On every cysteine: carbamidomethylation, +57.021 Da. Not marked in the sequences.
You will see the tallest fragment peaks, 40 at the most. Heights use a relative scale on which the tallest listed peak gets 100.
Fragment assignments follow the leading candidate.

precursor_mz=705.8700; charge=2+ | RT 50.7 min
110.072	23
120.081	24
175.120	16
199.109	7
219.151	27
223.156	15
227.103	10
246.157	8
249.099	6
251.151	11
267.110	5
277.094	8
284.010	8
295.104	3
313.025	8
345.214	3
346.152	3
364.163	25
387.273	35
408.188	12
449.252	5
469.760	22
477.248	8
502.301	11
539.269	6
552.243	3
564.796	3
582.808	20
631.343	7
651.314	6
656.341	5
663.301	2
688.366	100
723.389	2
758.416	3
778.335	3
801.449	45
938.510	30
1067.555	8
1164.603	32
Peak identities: 688.37 is y6; 801.45 is y7; 387.27 is y3; 1164.60 is y10; 938.51 is y8; 219.15 is a2; 364.16 is PEH internal; 120.08 is imm. F; 110.07 is imm. H; 469.76 is y8 2+; 582.81 is y10 2+; 175.12 is y1; 223.16 is HI-CO internal; 502.30 is y4; 251.15 is HI internal; 227.10 is PE internal; 477.25 is PEHI internal; 1067.56 is y9; 631.34 is y5; 199.11 is PE-CO internal; 249.10 is EH-H2O internal; 267.11 is EH internal; 656.34 is y11 2+; 346.15 is PEH-H2O internal; 723.39 is b6
Top hit: VFPEHIGEDVLR 0.90
Mods: none; Elemental formula: C64H99N17O19; Calculated monoisotopic mass: 1409.7303 Da; Precursor error: -3.4 ppm; Intensity explained: 86%; Bonds covered: 10 of 11; Protein match: KIF-binding protein (KIFBP, Q96EK5); Organism: Homo sapiens; Measured neutral mass: 1409.725 Da

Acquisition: Organism of origin: Homo sapiens. The protease here was trypsin. Ions fragmented via HCD.